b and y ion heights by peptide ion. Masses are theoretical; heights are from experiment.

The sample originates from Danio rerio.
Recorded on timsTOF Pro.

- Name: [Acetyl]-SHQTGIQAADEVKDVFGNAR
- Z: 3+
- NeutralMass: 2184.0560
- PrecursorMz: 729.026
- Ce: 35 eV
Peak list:
267.11 (100) = b2
417.22 (12) = y4
453.74 (46) = y8++
496.22 (20) = b4
526.24 (9) = b10++
553.24 (24) = b5
564.29 (32) = y5
625.31 (22) = y11++
660.83 (45) = y12++
663.36 (13) = y6
666.32 (35) = b6
760.38 (46) = y14++
778.38 (9) = y7
794.38 (41) = b7
865.42 (9) = b8
895.96 (48) = y17++
906.48 (50) = y8
959.98 (20) = y18++
1005.55 (16) = y9
1051.48 (15) = b10
1180.52 (9) = b11

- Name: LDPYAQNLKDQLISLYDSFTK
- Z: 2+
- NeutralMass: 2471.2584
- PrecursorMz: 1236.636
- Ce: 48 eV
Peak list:
395.23 (41) = y3
482.26 (48) = y4
560.27 (100) = b5
597.29 (35) = y5
688.33 (96) = b6
760.35 (11) = y6
802.37 (42) = b7
873.44 (34) = y7
915.46 (30) = b8
960.47 (39) = y8
1043.55 (53) = b9
1073.55 (11) = y9
1186.64 (38) = y10

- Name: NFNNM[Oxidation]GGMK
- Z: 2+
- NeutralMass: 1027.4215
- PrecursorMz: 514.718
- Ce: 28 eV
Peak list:
262.12 (78) = b2
278.15 (92) = y2
335.17 (86) = y3
376.16 (49) = b3
392.20 (100) = y4
490.20 (22) = b4
539.23 (36) = y5
653.27 (47) = y6
751.28 (56) = b7
767.32 (63) = y7
914.39 (51) = y8

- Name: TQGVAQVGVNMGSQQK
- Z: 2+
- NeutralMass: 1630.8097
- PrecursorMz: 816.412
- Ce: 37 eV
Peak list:
230.11 (90) = b2
275.17 (40) = y2
287.14 (54) = b3
386.20 (42) = b4
457.24 (98) = b5
547.28 (98) = y5
585.30 (65) = b6
678.32 (67) = y6
684.37 (96) = b7
741.39 (100) = b8
792.37 (37) = y7
840.46 (46) = b9
891.44 (77) = y8
948.46 (75) = y9
954.50 (38) = b10
1047.53 (73) = y10
1175.58 (37) = y11
1246.62 (25) = y12

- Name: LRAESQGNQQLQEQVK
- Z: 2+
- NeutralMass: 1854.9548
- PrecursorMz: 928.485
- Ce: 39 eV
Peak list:
341.23 (100) = b3
374.24 (26) = y3
503.28 (38) = y4
557.30 (19) = b5
631.34 (72) = y5
685.36 (25) = b6
742.38 (43) = b7
744.43 (19) = y6
856.43 (38) = b8
984.49 (85) = b9
1000.54 (85) = y8
1171.61 (19) = y10
1225.63 (60) = b11

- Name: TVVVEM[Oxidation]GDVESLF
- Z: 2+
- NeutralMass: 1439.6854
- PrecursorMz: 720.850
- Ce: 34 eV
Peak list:
201.12 (89) = b2
279.17 (63) = y2
300.19 (60) = b3
399.26 (75) = b4
495.24 (22) = y4
528.30 (29) = b5
675.34 (65) = b6
847.39 (100) = b8
946.46 (32) = b9
1075.50 (32) = b10
1162.53 (40) = b11

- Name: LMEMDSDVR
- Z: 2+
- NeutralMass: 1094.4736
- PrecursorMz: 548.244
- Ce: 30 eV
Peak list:
245.13 (17) = b2
274.19 (60) = y2
374.17 (28) = b3
389.21 (25) = y3
476.25 (18) = y4
505.21 (5) = b4
591.27 (64) = y5
722.31 (88) = y6
851.36 (100) = y7
982.40 (19) = y8

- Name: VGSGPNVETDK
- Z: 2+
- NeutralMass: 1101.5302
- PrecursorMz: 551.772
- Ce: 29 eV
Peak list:
262.14 (100) = y2
301.15 (53) = b4
363.19 (67) = y3
492.23 (53) = y4
611.31 (14) = b7
705.34 (44) = y6
802.39 (42) = y7
841.41 (14) = b9
859.42 (20) = y8
946.45 (21) = y9
1003.47 (64) = y10

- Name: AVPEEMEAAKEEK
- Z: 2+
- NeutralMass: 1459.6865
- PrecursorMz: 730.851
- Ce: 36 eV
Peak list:
526.25 (100) = b5
533.29 (22) = y4
604.33 (58) = y5
675.37 (42) = y6
804.41 (72) = y7
935.45 (20) = y8
1290.59 (20) = y11

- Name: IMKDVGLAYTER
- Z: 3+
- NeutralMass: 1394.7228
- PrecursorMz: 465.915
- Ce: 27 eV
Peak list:
284.64 (11) = y4++
304.16 (30) = y2
320.16 (10) = y5++
322.68 (12) = b6++
373.23 (10) = b3
379.22 (12) = b7++
405.21 (42) = y3
405.21 (100) = y7++
488.25 (17) = b4
496.27 (4) = b9++
568.27 (33) = y4
576.31 (12) = y10++
587.32 (11) = b5
639.31 (27) = y5
641.83 (4) = y11++
644.34 (22) = b6
752.39 (7) = y6
757.43 (28) = b7
809.42 (7) = y7
828.46 (8) = b8
908.48 (14) = y8
991.53 (13) = b9
1023.51 (20) = y9

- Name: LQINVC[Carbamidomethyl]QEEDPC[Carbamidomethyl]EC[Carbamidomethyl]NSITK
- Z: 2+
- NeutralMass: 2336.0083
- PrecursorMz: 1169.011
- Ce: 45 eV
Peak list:
242.15 (40) = b2
248.16 (68) = y2
355.23 (100) = b3
361.24 (77) = y3
448.28 (85) = y4
469.28 (65) = b4
562.32 (34) = y5
568.35 (34) = b5
722.35 (87) = y6
728.38 (66) = b6
851.39 (16) = y7
856.43 (29) = b7
985.48 (18) = b8
1011.42 (15) = y8
1108.48 (90) = y9
1114.52 (42) = b9
1223.50 (31) = y10
1229.55 (37) = b10
1352.55 (18) = y11
1481.59 (94) = y12

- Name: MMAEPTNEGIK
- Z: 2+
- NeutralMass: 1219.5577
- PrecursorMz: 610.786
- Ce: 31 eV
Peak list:
263.09 (30) = b2
317.22 (21) = y3
334.13 (78) = b3
446.26 (20) = y4
463.17 (86) = b4
560.22 (7) = b5
560.30 (28) = y5
661.27 (11) = b6
661.35 (28) = y6
758.40 (85) = y7
887.45 (51) = y8
904.35 (13) = b8
958.48 (100) = y9
961.38 (3) = b9
1089.52 (23) = y10

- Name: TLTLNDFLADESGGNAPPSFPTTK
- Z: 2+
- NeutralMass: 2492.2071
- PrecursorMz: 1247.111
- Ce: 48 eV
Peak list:
215.14 (26) = b2
248.16 (29) = y2
316.19 (29) = b3
349.21 (23) = y3
429.27 (16) = b4
446.26 (100) = y4
543.31 (27) = b5
593.33 (39) = y5
658.34 (5) = b6
680.36 (43) = y6
777.41 (11) = y7
805.41 (7) = b7
874.47 (53) = y8
918.49 (41) = b8
945.50 (38) = y9
989.53 (17) = b9
1059.55 (13) = y10
1104.56 (15) = b10
1116.57 (16) = y11
1173.59 (5) = y12
1233.60 (8) = b11
1260.62 (5) = y13
1320.63 (5) = b12
1389.66 (16) = y14
1575.73 (5) = y16
1619.75 (22) = b16

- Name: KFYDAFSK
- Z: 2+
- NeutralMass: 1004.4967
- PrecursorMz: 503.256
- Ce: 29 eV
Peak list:
381.21 (100) = y3
439.23 (88) = b3
452.25 (66) = y4
554.26 (71) = b4
567.28 (42) = y5
625.30 (39) = b5
730.34 (69) = y6
772.37 (63) = b6
859.40 (64) = b7
877.41 (85) = y7